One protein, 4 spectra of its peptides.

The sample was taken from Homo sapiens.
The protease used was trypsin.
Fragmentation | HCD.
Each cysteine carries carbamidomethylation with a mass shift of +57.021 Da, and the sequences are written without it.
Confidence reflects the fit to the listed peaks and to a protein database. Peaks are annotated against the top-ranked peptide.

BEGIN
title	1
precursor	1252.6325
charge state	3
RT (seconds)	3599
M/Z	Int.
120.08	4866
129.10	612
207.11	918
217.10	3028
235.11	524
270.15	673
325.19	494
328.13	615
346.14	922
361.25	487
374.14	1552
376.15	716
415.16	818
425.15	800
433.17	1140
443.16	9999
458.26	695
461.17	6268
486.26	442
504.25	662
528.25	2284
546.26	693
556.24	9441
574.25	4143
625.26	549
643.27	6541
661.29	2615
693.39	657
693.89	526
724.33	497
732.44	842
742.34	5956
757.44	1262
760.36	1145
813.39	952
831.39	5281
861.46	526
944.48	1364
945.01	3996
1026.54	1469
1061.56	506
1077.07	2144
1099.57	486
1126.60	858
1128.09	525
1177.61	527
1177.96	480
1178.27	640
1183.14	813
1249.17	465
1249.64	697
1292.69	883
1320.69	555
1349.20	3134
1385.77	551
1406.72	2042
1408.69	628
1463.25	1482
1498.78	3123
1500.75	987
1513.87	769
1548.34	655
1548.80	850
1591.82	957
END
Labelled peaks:
361.25 → y(3)+
732.44 → y(6)+
861.46 → y(7)+
1385.77 → y(12)+
693.39 → y(12)++
1513.87 → y(13)+
757.44 → y(13)++
945.01 → y(16)++
1026.54 → y(17)++
1077.07 → y(18)++
1126.60 → y(19)++
1183.14 → y(20)++
1320.69 → y(23)++
1349.20 → y(24)++
1406.72 → y(25)++
1463.25 → y(26)++
1498.78 → y(27)++
1591.82 → y(29)++
374.14 → b(3)+
461.17 → b(4)+
574.25 → b(5)+
661.29 → b(6)+
760.36 → b(7)+
831.39 → b(8)+
944.48 → b(9)+
129.10 → y(1)-H2O+
443.16 → b(4)-H2O+
556.24 → b(5)-H2O+
643.27 → b(6)-H2O+
742.34 → b(7)-H2O+
813.39 → b(8)-H2O+
346.14 → a(3)+
433.17 → a(4)+
546.26 → a(5)+
207.11 → internal FS-CO
217.10 → internal FS-H2O
235.11 → internal FS
325.19 → internal PVQ
376.15 → internal PYD
504.25 → internal PYDK
120.08 → imm. F
Putative IDs:
  (-17.03)-QDFSLSVALDGGSMLVTYPYDKPVQTVENKETLK | 0.99

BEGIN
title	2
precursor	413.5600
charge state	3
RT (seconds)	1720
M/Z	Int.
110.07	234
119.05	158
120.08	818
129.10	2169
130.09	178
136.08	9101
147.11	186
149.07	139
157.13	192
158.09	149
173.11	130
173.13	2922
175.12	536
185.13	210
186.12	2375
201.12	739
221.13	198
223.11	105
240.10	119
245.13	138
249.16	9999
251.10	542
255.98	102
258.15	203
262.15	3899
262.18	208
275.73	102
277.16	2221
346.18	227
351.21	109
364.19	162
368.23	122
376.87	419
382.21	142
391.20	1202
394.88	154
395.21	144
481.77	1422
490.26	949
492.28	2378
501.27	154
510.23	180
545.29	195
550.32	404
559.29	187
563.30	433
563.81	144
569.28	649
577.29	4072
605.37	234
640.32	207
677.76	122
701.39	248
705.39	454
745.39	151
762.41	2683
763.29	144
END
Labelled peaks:
175.12 → y(1)+
262.15 → y(2)+
391.20 → y(3)+
490.26 → y(4)+
577.29 → y(5)+
705.39 → y(6)+
762.41 → y(7)+
481.77 → y(9)++
563.30 → y(10)++
277.16 → b(2)+
364.19 → b(3)+
158.09 → y(1)-NH3+
245.13 → y(2)-NH3+
559.29 → y(5)-H2O+
745.39 → y(7)-NH3+
346.18 → b(3)-H2O+
249.16 → a(2)+
173.13 → internal SL-CO
186.12 → internal GK
201.12 → internal SL
223.11 → internal YS-CO
251.10 → internal YS
258.15 → internal SLG
136.08 → imm. Y
Putative IDs:
  LYSLGKSVESR | 0.90

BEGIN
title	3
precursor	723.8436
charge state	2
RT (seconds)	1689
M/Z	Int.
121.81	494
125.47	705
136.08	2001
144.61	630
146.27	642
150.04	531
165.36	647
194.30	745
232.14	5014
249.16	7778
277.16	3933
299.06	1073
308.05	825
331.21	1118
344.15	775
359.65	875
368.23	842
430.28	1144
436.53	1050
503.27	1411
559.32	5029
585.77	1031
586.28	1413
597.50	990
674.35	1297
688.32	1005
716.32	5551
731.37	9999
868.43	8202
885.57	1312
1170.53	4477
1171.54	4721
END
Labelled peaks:
232.14 → y(2)+
331.21 → y(3)+
430.28 → y(4)+
559.32 → y(5)+
674.35 → y(6)+
731.37 → y(7)+
868.43 → y(8)+
1170.53 → y(11)+
585.77 → y(11)++
277.16 → b(2)+
716.32 → b(6)+
249.16 → a(2)+
688.32 → a(6)+
344.15 → internal N(+0.98)EV
136.08 → imm. Y
586.28 → y(11)++ isotope
1171.54 → y(11)+ isotope
Putative IDs:
  YIGNMHGN(+0.98)EVVGR | 0.99

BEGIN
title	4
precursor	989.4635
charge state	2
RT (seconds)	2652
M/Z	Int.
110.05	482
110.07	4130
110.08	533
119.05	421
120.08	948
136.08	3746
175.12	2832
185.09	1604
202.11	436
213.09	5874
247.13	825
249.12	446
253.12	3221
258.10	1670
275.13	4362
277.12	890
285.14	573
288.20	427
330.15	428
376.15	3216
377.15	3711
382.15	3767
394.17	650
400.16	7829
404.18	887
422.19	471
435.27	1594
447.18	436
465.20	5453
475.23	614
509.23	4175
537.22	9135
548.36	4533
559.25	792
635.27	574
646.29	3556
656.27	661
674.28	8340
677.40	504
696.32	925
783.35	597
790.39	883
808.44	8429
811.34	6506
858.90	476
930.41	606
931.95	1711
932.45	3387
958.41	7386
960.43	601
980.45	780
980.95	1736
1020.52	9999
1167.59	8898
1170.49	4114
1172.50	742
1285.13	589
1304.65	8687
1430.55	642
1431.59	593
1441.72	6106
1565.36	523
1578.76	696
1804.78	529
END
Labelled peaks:
175.12 → y(1)+
288.20 → y(2)+
435.27 → y(3)+
548.36 → y(4)+
677.40 → y(5)+
808.44 → y(6)+
1020.52 → y(8)+
1167.59 → y(9)+
1304.65 → y(10)+
1441.72 → y(11)+
1578.76 → y(12)+
931.95 → y(14)++
400.16 → b(3)+
537.22 → b(4)+
674.28 → b(5)+
811.34 → b(6)+
958.41 → b(7)+
1170.49 → b(9)+
382.15 → b(3)-H2O+
656.27 → b(5)-H2O+
509.23 → a(4)+
646.29 → a(5)+
783.35 → a(6)+
980.45 → p-H2O++
980.95 → p-NH3++
185.09 → internal PD-CO
213.09 → internal PD
247.13 → internal HH-CO
275.13 → internal HH
285.14 → internal FH
422.19 → internal FHH
559.25 → internal FHHH
110.07 → imm. H
120.08 → imm. F
932.45 → y(14)++ isotope
Putative IDs:
  DFHHHHFPDMEIFLR | 0.99

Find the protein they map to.
Carboxypeptidase D (CPD, O75976).

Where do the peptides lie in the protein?
DFHHHHFPDMEIFLR (500-514), LYSLGKSVESR (526-536), YIGNMHGNEVVGR (559-571), QDFSLSVALDGGSMLVTYPYDKPVQTVENKETLK (1087-1120).

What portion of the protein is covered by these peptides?
Sequence coverage is 5% (73 of 1380 residues).